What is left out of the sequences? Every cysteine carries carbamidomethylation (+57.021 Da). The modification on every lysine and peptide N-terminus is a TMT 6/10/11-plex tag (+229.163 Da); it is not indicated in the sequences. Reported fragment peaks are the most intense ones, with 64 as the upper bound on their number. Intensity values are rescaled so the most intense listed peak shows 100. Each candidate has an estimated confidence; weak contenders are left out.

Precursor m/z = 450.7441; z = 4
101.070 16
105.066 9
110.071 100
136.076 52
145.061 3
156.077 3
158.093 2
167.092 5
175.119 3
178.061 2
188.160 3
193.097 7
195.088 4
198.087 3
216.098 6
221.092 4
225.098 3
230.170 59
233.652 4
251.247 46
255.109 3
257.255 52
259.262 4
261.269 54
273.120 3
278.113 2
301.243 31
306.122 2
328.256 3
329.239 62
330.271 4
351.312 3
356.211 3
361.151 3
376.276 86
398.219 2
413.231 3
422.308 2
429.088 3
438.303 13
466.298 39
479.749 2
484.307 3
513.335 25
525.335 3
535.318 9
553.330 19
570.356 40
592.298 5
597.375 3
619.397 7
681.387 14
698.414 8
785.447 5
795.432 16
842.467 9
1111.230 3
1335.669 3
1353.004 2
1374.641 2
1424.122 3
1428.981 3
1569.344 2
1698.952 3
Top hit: VHSQGGYGSQGHK
Probability: 99%
PTMs: only the fixed ones
Calculated monoisotopic mass: 1798.9480 Da
Intensity explained: 73%
Bond coverage: 11 of 12
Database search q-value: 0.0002
Marked peaks: 110.071 [imm. H] | 376.276 [y1] | 329.239 [b1] | 230.170 [tag ion] | 136.076 [imm. Y] | 570.356 [y3] | 466.298 [b2] | 301.243 [a1] | 513.335 [y2] | 553.330 [b3] | 101.070 [imm. Q] | 795.432 [b6] | 681.387 [b4] | 438.303 [a2] | 842.467 [y6] | 535.318 [b3-H2O] | 698.414 [y4] | 193.097 [internal-GY-CO] | 216.098 [internal-SQ] | 785.447 [y5] | 167.092 [internal-GH-CO] | 221.092 [internal-GY] | 195.088 [internal-GH] | 233.652 [b2++] | 273.120 [internal-SQG] | 525.335 [a3] | 255.109 [internal-SQG-H2O] | 145.061 [internal-GS] | 225.098 [internal-HS] | 198.087 [internal-SQ-H2O] | 398.219 [b6++] | 479.749 [b7++] | 278.113 [internal-GGY]

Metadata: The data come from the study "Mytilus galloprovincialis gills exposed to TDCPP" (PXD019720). This one is from Mytilus galloprovincialis. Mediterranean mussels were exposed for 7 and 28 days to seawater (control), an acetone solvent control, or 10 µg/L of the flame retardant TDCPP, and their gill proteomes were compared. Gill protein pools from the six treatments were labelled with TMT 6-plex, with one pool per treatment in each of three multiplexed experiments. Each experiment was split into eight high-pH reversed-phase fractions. The sample: run type: fraction series; material: gills; mixed conditions: control, solvent control (acetone) and TDCPP 10 µg/L at 7 and 28 days; extract: high pH reversed-phase peptide fraction; fraction: fraction 7. For digestion, trypsin was used. Instrument | LTQ Orbitrap Elite.